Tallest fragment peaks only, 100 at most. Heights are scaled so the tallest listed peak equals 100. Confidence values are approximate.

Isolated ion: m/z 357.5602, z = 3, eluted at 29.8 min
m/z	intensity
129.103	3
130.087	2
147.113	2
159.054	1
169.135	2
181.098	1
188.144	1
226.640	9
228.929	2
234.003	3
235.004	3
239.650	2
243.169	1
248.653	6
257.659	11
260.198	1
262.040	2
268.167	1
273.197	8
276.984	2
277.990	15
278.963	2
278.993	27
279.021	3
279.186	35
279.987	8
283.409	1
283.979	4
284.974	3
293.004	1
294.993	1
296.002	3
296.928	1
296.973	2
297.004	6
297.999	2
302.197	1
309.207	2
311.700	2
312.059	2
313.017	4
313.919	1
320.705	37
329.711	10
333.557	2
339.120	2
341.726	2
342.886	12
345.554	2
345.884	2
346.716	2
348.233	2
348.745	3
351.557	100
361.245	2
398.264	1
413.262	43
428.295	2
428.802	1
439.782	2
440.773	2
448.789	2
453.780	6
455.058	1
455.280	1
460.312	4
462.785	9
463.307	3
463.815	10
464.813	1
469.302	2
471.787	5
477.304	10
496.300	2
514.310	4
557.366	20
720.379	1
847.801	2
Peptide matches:
1. GRAKTPVTLK 99%
PTMs: none
Molecular formula: C47H87N15O13
Monoisotopic mass: 1069.6608 Da
Error: -1.9 ppm
Share of listed intensity explained: 60%
Backbone bonds with an ion: 6 of 9
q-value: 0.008
Protein match: Lamina-associated polypeptide 2, isoforms beta/gamma (TMPO, P42167)
Protein's organism: Homo sapiens
Precursor neutral mass: 1069.659 Da
Peak assignments: precursor-H2O+++ at 351.56, b4 at 413.26, y6-H2O++ at 320.71, y5++ at 279.19, y5 at 557.37, b5++ at 257.66, y6++ at 329.71, b9++ at 462.79, b9-H2O++ at 453.78, b5-H2O++ at 248.65, y4 at 460.31, b5 at 514.31, y1-H2O at 129.10, b5-H2O at 496.30, y1 at 147.11, b7-H2O++ at 346.72, y1-NH3 at 130.09, y3 at 361.25, y2 at 260.20, y2-NH3 at 243.17

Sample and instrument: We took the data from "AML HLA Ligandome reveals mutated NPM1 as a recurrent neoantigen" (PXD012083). Sample organism: Homo sapiens. Experimental condition: material: peripheral blood mononuclear cells; clinical group: acute myeloid leukemia; extract: HLA-bound peptides (immunoprecipitation). The peptides under study were measured in the absence of a protease digestion step. Fragmentation method: CID.